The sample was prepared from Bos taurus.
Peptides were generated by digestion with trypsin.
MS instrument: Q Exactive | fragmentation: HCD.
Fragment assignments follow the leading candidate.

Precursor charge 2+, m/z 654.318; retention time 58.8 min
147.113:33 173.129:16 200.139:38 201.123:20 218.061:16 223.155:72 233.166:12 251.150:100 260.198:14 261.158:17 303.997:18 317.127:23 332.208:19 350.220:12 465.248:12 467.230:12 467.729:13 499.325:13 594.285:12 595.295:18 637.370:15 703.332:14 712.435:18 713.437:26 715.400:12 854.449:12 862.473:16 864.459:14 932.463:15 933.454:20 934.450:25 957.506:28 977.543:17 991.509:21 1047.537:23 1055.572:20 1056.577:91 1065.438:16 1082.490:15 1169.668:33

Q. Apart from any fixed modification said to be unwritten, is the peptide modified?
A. Yes, the peptide carries carbamidomethylation on C1.

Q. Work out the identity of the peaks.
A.
ion	m/z
y1 +K	147.11
y5	499.33
y7 +SE	715.40
y8 +F	862.47
y9 +E	991.51
b2 +C[Carbamidomethyl]G	218.06
b3 +V	317.13
y2-H2O	200.14
y2-NH3	201.12

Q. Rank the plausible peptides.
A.
#1 C[Carbamidomethyl]GVEFSEPALAK (confidence 0.99)
Probable second peptide in the scan: HLVDEPQNLIK [z=2] - b2 251.15, y2 260.20, b3 350.22, b4 465.25, b5 594.29, y6 712.44, y9 1055.57